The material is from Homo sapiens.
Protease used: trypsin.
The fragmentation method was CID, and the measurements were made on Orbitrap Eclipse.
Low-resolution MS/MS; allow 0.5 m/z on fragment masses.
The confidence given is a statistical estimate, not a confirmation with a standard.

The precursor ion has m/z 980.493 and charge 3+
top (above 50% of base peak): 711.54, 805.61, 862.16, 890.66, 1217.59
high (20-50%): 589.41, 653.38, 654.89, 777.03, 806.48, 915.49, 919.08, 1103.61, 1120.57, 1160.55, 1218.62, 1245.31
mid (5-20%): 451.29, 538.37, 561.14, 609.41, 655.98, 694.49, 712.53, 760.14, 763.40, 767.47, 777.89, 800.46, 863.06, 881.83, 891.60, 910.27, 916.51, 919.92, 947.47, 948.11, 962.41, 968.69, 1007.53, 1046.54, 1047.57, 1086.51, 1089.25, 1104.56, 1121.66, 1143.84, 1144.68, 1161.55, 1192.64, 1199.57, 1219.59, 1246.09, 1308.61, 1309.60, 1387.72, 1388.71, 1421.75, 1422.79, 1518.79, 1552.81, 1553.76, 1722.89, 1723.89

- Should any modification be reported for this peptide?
  Yes, list a TMTpro tag on the N-terminus and a TMTpro tag on K23.

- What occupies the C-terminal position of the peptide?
  That is lysine (K).

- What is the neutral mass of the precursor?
  The value is 2938.457 Da, the product of (m/z − 1.00728) and 3.

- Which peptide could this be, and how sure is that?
  [+304.2071]-AGQSDPFLGMIMGLGGGMDFDSK[+304.2071]
ID confidence: confident, 99%
Other candidates: none in contention

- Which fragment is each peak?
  {"y(1)": 451.29, "y(2)": 538.37, "b(9)++": 589.41, "y(9)++": 609.41, "y(3)": 653.38, "b(10)++": 654.89, "y(11)++": 694.49, "b(11)++": 711.54, "y(12)++": 760.14, "b(5)": 763.40, "b(12)++": 777.03, "y(4)": 800.46, "b(13)++": 805.61, "b(14)++": 862.16, "b(15)++": 890.66, "y(5)": 915.49, "y(5) 13C": 916.51, "b(16)++": 919.08, "b(17)++": 947.47, "b(7)": 1007.53, "y(6)": 1046.54, "y(6) 13C": 1047.57, "y(7)-NH3": 1086.51, "y(18)++": 1089.25, "y(7) or b(8)-NH3": 1103.61, "b(8)": 1120.57, "b(8) 13C": 1121.66, "y(8)": 1160.55, "y(8) 13C": 1161.55, "b(21)-H2O++": 1192.64, "y(9)-H2O": 1199.57, "y(9)": 1217.59, "y(9) 13C": 1218.62, "b(22)++ or y(21)-H2O++": 1245.31, "b(10)": 1308.61, "b(10) 13C": 1309.60, "y(11)": 1387.72, "y(11) 13C": 1388.71, "b(11)": 1421.75, "b(11) 13C": 1422.79, "y(12)": 1518.79, "b(12)": 1552.81, "b(12) 13C": 1553.76, "b(14)": 1722.89, "b(14) 13C": 1723.89}

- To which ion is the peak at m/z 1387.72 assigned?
  The peak at m/z 1387.72 is the ion y(11), which here means the last 11 residues (GLGGGMDFDSK), charge 1+.

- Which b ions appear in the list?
  b5, b7, b8, b9, b10, b11, b12, b13, b14, b15, b16 and b17.